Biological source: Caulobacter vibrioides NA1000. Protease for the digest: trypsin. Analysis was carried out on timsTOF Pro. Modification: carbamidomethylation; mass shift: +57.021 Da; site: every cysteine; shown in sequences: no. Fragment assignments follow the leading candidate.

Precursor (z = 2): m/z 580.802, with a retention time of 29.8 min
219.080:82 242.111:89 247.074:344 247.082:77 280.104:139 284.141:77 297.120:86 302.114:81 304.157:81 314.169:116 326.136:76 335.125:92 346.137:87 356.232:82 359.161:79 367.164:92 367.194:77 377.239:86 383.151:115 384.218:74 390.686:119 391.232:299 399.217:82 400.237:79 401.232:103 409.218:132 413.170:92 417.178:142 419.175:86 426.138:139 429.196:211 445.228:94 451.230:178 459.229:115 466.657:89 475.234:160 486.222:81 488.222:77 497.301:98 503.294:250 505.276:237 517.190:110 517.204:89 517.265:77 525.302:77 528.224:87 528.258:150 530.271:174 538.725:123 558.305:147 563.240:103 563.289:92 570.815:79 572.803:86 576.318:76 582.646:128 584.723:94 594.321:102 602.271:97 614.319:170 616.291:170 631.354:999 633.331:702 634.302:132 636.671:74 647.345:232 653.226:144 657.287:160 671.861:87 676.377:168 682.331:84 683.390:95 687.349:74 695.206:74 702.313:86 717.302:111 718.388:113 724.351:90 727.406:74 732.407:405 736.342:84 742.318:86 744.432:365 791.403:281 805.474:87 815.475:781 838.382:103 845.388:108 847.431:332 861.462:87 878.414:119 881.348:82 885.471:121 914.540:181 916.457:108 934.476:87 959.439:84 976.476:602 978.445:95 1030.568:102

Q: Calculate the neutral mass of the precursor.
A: 1159.589 Da. Working: subtract the proton mass 1.00728 from the m/z, then multiply by 2.

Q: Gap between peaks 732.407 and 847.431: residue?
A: The gap comes to 115.024. The residue that fits is aspartate (D), residue mass 115.027.

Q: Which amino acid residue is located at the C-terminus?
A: The residue is lysine (K).

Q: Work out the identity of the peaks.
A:
mz,ion
314.17,b3
391.23,y3
429.20,b4
505.28,y4
528.26,b5
576.32,y5
633.33,y6
732.41,y7
847.43,y8
959.44,y9-NH3
976.48,y9

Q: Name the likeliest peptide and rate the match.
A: AIQ[Deamidated]DVGANPFK
Reliability: 99%

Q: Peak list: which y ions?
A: y3, y4, y5, y6, y7, y8 and y9.

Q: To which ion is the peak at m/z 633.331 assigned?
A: You are looking at y6 at m/z 633.331, which corresponds to the last 6 residues (GANPFK), charge 1+.

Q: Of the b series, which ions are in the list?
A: b3, b4 and b5.

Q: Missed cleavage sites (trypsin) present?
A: None.